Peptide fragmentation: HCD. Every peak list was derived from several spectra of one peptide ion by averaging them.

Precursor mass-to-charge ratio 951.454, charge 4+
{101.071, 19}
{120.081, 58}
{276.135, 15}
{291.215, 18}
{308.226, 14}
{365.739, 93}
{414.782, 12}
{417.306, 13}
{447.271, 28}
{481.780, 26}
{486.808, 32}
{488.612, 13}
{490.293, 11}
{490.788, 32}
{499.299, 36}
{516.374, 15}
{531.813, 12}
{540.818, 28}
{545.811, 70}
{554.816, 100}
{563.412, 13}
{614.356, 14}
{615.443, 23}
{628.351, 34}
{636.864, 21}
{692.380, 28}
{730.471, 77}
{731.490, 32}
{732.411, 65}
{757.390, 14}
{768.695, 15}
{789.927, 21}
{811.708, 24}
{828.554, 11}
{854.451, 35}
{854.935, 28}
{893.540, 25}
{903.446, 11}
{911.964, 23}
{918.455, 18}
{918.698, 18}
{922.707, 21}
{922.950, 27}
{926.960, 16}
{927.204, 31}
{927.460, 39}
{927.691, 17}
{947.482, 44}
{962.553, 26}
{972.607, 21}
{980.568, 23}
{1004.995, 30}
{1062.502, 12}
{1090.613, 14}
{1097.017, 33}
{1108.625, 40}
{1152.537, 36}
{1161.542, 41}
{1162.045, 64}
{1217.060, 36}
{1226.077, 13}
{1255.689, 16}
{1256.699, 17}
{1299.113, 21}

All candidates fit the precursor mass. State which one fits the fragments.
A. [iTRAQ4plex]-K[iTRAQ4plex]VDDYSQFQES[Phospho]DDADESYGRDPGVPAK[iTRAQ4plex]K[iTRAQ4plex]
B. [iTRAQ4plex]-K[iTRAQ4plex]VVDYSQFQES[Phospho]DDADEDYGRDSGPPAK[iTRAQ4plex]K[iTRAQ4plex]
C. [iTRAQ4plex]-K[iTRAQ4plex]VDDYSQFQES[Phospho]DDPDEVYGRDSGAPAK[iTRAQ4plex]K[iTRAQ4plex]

B, which is [iTRAQ4plex]-K[iTRAQ4plex]VVDYSQFQES[Phospho]DDADEDYGRDSGPPAK[iTRAQ4plex]K[iTRAQ4plex]. The matched b and y ions number 5 for A, 29 for B and 5 for C.

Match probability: 99%
Annotation: 291.215 = y1+ | 563.412 = y2+ | 828.554 = y5+ | 414.782 = y5++ | 972.607 = y7+ | 486.808 = y7++ | 732.411 = y11++ | 488.612 = y11+++ | 789.927 = y12++ | 854.451 = y13++ | 911.964 = y14++ | 947.482 = y15++ | 1004.995 = y16++ | 1062.502 = y17++ | 417.306 = b1+ | 516.374 = b2+ | 615.443 = b3+ | 308.226 = b3++ | 730.471 = b4+ | 365.739 = b4++ | 893.540 = b5+ | 447.271 = b5++ | 980.568 = b6+ | 490.788 = b6++ | 1108.625 = b7+ | 554.816 = b7++ | 1255.689 = b8+ | 628.351 = b8++ | 692.380 = b9++ | 903.446 = y14-NH3++ | 1097.017 = y18-H3PO4++ | 1161.542 = y19-H3PO4++ | 1299.113 = y21-H3PO4++ | 962.553 = b6-H2O+ | 481.780 = b6-H2O++ | 1090.613 = b7-H2O+ | 545.811 = b7-H2O++ | 926.960 = precursor-H3PO4++++ | 276.135 = internal QF | 101.071 = imm Q | 120.081 = imm F | 927.204 = precursor-H3PO4++++ 13C | 927.460 = precursor-H3PO4++++ 13C2 | 1162.045 = y19-H3PO4++ 13C | 1256.699 = b8+ 13C